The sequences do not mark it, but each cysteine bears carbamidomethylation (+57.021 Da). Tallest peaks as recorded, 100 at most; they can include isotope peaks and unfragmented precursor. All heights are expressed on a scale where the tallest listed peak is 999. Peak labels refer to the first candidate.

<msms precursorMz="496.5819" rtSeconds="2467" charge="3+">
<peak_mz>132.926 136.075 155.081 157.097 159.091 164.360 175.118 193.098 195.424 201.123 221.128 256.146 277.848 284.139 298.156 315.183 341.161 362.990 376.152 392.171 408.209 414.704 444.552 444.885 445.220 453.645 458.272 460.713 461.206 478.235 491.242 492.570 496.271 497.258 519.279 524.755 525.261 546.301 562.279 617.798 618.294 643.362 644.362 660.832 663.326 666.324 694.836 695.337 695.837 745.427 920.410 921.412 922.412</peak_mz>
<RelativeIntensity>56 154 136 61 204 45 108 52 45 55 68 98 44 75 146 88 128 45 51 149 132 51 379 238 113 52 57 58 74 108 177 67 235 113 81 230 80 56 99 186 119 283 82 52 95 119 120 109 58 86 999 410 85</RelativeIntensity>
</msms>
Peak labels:
m/z 175.118: y1
m/z 392.171: y3
m/z 491.242: y4
m/z 562.279: y5
m/z 663.326: y6
m/z 920.410: y8
m/z 460.713: y8^2+
m/z 524.755: y9^2+
m/z 617.798: y10^2+
m/z 666.324: y11^2+
m/z 444.552: y11^3+
m/z 694.836: y12^2+
m/z 157.097: b2
m/z 155.081: int. GP
m/z 256.146: int. PW-28
m/z 284.139: int. PW
m/z 315.183: int. WK
m/z 341.161: int. GPW
m/z 159.091: immonium W
m/z 444.885: y11^3+ isotope
m/z 445.220: y11^3+ 2nd isotope
m/z 525.261: y9^2+ isotope
m/z 618.294: y10^2+ isotope
m/z 695.337: y12^2+ isotope
m/z 695.837: y12^2+ 2nd isotope
m/z 921.412: y8 isotope
m/z 922.412: y8 2nd isotope
What it could be:
* VGPWKPCTAVCGR (prob. 0.99)
Share of listed intensity explained: 67% | Organism: Mus musculus | Observed mass: 1486.724 Da

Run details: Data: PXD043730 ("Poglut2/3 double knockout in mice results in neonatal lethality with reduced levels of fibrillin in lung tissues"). Source species: Mus musculus. Digested with trypsin. Mass spectrometer Q Exactive, fragmentation HCD.